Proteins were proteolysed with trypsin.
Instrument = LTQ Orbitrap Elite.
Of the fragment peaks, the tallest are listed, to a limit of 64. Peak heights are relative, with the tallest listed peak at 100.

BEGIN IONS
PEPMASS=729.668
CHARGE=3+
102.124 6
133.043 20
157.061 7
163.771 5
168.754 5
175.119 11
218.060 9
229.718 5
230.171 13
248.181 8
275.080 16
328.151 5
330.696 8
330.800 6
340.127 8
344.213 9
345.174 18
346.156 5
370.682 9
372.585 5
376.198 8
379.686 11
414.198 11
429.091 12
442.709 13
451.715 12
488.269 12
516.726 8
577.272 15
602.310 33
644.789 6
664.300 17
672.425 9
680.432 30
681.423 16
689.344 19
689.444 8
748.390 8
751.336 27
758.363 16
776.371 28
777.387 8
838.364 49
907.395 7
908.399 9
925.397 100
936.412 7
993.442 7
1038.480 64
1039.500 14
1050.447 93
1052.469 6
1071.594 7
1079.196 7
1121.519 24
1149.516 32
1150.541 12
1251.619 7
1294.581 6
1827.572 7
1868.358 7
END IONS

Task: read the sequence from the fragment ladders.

The 3+ precursor at m/z 729.668 corresponds to a neutral mass of 2185.982 Da.

y ions in order from the C-terminus, measured from water plus a proton (19.018):
y1 175.119: +156.101 = R
y3 376.198: +201.079 = a mass that would fit N + S
y5 577.272: +201.074 = a mass that would fit N + S
y6 664.300: +87.028 = S
y7 751.336: +87.036 = S
y8 838.364: +87.028 = S
y9 925.397: +87.033 = S
y10 1038.480: +113.083 = L/I
What remains between the final y ion and the whole peptide (MH+)? 1148.51 = an open gap

The b-ion series, read from the N-terminus, with a start of 1.007 (one proton):
b1 344.213: +343.206 = N with the terminal +229.16
b3 488.269: +144.056 = a mass that would fit G + S
b4 602.310: +114.041 = N
b5 689.344: +87.034 = S
b6 776.371: +87.027 = S
b7 936.412: +160.041 = C(+57.02)
b ion 1050.447: +114.035 = perhaps N, or G + G
b ion 1149.516: +99.069 = V

Result: (tmt)-N<gap 144.056>NSSC(cam)<gap 114.035>VLSSSS<gap 201.074><gap 201.079>R, incomplete where a mass is shown. Mass does not tell L from I, so L stands for either.

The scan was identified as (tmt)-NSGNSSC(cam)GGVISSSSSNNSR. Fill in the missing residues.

144.056: SG, 144.053 by calculation
114.035: GG, 114.043 by calculation
201.074: SN, 201.075 by calculation
201.079: NS, 201.075 by calculation
Calculated mass 2185.982 Da; observed 2185.982 Da.

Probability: 0.99
Annotation: y9 at 925.40, b9 at 1050.45, y10 at 1038.48, y8 at 838.36, b4 at 602.31, b10 at 1149.52, b6 at 776.37, y7 at 751.34, a10 at 1121.52, immonium C(cam) at 133.04, b5 at 689.34, y6 at 664.30, b6-H2O at 758.36, internal C(cam)GG at 275.08, y5 at 577.27, whole tag at 230.17, b3 at 488.27, y1 at 175.12, internal C(cam)G at 218.06, b1 at 344.21, y3 at 376.20, b7 at 936.41, y9-H2O at 907.40